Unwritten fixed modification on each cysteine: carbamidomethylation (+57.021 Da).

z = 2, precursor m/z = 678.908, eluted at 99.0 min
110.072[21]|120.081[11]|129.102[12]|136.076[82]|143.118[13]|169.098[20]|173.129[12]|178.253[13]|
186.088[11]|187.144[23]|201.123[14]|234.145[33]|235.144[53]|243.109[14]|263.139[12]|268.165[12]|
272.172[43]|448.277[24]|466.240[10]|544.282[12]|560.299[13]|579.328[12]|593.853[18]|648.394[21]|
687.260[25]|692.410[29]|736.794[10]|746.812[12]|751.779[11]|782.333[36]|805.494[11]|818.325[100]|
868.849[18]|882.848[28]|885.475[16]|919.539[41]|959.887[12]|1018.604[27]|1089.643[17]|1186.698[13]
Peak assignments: 466.240 -> y4, 579.328 -> y5 +L, 692.410 -> y6 +L, 805.494 -> y7 +I, 919.539 -> y8 +N, 1018.604 -> y9 +V, 1089.643 -> y10 +A, 1186.698 -> y11 +P, 593.853 -> y11^2+, 268.165 -> b3 +GLP, 143.118 -> a2, 136.076 -> imm Y
Shortlist:
- GLPAVNILLYGAR 0.90
Intensity explained: 31%
Observed mass: 1355.801 Da
Stretches of unproven order: G1-L2, Y10-R13

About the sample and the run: The sample analysed here came from Moorella thermoacetica ATCC 39073. Experimental condition: strain: ATCC 39073. Proteins were digested with trypsin. Run on Orbitrap Fusion Lumos, fragmented with HCD.